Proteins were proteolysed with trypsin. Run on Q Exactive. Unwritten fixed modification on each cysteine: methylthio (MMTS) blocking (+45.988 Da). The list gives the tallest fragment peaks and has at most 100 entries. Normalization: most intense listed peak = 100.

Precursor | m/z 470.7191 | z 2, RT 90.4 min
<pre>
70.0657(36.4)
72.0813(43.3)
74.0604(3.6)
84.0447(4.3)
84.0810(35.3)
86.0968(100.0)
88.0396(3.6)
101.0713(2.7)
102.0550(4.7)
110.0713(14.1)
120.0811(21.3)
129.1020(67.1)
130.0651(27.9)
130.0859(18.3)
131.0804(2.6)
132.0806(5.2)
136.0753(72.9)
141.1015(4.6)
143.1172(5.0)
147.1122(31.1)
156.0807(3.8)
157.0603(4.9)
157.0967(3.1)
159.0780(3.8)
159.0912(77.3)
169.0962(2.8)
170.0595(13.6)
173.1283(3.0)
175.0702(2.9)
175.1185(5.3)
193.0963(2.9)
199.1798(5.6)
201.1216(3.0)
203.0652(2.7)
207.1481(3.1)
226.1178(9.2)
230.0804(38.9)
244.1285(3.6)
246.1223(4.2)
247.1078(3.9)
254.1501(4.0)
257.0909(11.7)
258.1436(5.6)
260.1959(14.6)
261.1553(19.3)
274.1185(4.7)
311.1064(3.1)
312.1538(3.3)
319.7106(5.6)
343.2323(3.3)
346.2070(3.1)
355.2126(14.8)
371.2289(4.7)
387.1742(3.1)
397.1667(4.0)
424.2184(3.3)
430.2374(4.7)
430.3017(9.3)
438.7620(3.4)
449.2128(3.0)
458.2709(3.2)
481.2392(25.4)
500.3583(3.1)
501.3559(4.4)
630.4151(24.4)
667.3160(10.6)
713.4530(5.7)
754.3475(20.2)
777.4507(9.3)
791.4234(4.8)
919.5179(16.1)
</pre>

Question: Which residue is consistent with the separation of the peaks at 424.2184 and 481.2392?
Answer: The gap amounts to 57.0208; the matching residue is glycine (G) at residue mass 57.0215.

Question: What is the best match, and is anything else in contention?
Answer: WSWGYNK
Probability: 99%
Other contenders: n/a

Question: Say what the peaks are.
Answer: 159.0912 [W immonium], 136.0753 [Y immonium], 129.1020 [y1-H2O], 84.0810 [K-NH3 immonium], 147.1122 [y1], 481.2392 [y4], 754.3475 [y6], 261.1553 [y2], 130.0859 [y1-NH3], 667.3160 [y5], 274.1185 [b2], 246.1223 [a2], 244.1285 [y2-NH3], 424.2184 [y3]

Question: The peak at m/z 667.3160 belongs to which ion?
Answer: m/z 667.3160, ion y5, the last 5 residues (WGYNK), charge 1+.

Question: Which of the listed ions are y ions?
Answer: y1, y2, y3, y4, y5 and y6.